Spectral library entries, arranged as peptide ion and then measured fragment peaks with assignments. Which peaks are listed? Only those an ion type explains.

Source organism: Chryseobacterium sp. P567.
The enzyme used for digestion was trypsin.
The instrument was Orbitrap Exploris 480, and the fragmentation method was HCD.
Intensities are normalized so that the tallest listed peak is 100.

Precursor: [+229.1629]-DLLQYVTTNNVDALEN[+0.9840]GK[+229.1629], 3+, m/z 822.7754
136.076 43 imm(Y)
159.076 2 internal DA-CO
175.108 3 internal TT-CO
185.092 5 internal TT-H2O
186.123 4 internal NV-CO
187.071 3 internal DA
201.123 3 internal VT
203.103 4 internal TT
214.119 4 internal NV
215.102 2 internal VD
216.098 5 internal TN
229.093 8 internal NN
230.170 18 cleaved tag
243.134 3 internal LE
286.140 3 internal VDA
299.135 2 internal TTN-H2O
317.146 2 internal TTN
328.161 3 internal NNV
329.145 4 internal NVD
330.141 4 internal TNN
345.197 8 b1
346.176 5 internal YVT-H2O
364.187 3 internal YVT
376.276 13 y1
429.209 4 internal TNNV
430.287 3 a2
431.189 7 internal TTNN
433.297 100 y2
443.188 4 internal NNVD
458.281 17 b2
530.314 3 y3-H2O
531.299 4 y3-NH3
543.367 3 a3
548.324 78 y3
571.365 37 b3
659.355 14 y4-H2O
671.428 5 a4
677.367 74 y4
699.424 97 b4
790.449 26 y5
834.490 9 a5
843.475 2 y6-H2O
861.487 20 y6
862.486 89 b5
933.560 5 a6
958.500 5 y7-H2O
961.555 71 b6
976.514 38 y7
1044.590 7 b7-H2O
1062.602 20 b7
1075.585 5 y8
1145.640 7 b8-H2O
1163.647 5 b8
1189.623 3 y9
1259.678 2 b9-H2O
1277.696 4 b9
1303.673 2 y10
1391.733 3 b10
Confidence: almost certain

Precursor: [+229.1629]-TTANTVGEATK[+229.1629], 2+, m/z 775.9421
230.170 100 cleaved tag
303.223 15 a1
331.218 37 b1
376.276 36 y1
404.270 8 a2
432.266 20 b2
475.307 8 a3
477.323 31 y2
503.303 28 b3
548.360 44 y3
617.346 35 b4
677.401 9 y4
690.397 14 a5
700.379 6 b5-H2O
718.391 44 b5
734.424 72 y5
766.937 60 parent-H2O²⁺
767.429 53 parent-NH3²⁺
789.465 9 a6
817.462 31 b6
833.490 24 y6
874.481 12 b7
934.534 27 y7
975.530 5 a8
1003.526 31 b8
1031.559 5 y8-NH3
1048.583 17 y8
1074.557 19 b9
1119.616 17 y9
1175.608 15 b10
1220.670 22 y10
Confidence: almost certain

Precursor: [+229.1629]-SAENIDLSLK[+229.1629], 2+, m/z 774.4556
230.170 99 cleaved tag
289.207 10 a1
317.202 28 b1
360.244 10 a2
376.276 59 y1
388.239 20 b2
489.289 10 a3
489.359 24 y2
517.282 35 b3
558.384 2 y3-H2O
576.392 37 y3
603.330 7 a4
631.324 46 b4
689.476 67 y4
716.414 17 a5
744.409 26 b5
765.450 33 parent-H2O²⁺
765.943 34 parent-NH3²⁺
804.501 41 y5
841.420 2 b6-H2O
842.410 3 b6-NH3
859.434 100 b6
917.586 13 y6
944.527 2 a7
972.518 26 b7
1014.600 3 y7-NH3
1031.635 22 y7
1041.536 9 b8-H2O
1059.551 28 b8
1143.647 2 y8-NH3
1144.637 4 a9
1154.625 10 b9-H2O
1160.668 11 y8
1172.635 13 b9
1231.708 15 y9
Confidence: almost certain

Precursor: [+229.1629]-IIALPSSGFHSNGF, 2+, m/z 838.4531
110.071 100 imm(H)
120.081 22 imm(F)
185.092 2 internal PS
225.098 10 internal HS
230.170 38 cleaved tag
257.140 2 internal FH-CO
285.135 5 internal FH
315.259 14 a1
321.130 2 internal HSN-H2O
339.141 3 internal HSN
342.155 2 internal GFH
343.254 27 b1
396.163 2 internal HSNG
428.343 3 a2
429.188 2 internal SGFH
456.338 22 b2
499.378 2 a3
527.375 50 b3
543.231 7 y5-H2O
544.215 6 y5-NH3
561.242 15 y5
612.464 6 a4
613.272 5 internal PSSGFH
617.860 3 b10-H2O²⁺
626.866 16 b10²⁺
640.459 80 b4
661.378 9 b11-H2O²⁺
670.382 11 b11²⁺
718.398 3 b12-H2O²⁺
727.404 4 b12²⁺
755.914 6 b13²⁺
824.543 5 b6
829.447 6 parent-H2O²⁺
829.935 6 parent-NH3²⁺
852.359 2 y8
893.561 2 b7-H2O
911.581 4 b7
950.588 4 b8-H2O
968.596 28 b8
1018.437 3 y10-H2O
1019.424 5 y10-NH3
1036.446 12 y10
1087.671 15 a9
1115.665 41 b9
Confidence: almost certain

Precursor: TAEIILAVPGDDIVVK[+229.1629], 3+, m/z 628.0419
145.097 13 a2
155.082 7 b2-H2O
173.092 26 b2
230.170 59 cleaved tag
270.109 16 internal PGD
298.213 8 internal ILA
302.134 29 b3
314.172 6 internal AEI
376.276 100 y1
385.135 54 internal PGDD
397.210 4 b4-H2O
415.218 20 b4
427.254 4 internal AEII
475.344 87 y2
498.219 11 internal PGDDI
500.309 4 a5
510.296 5 b5-H2O
528.303 9 b5
536.318 12 y8²⁺
556.401 10 y3-H2O
574.412 63 y3
597.291 4 internal PGDDIV
641.388 4 b6
687.499 6 y4
694.415 4 b7-H2O
712.427 7 b7
802.528 4 y5
974.573 4 y7
1071.628 8 y8
Confidence: almost certain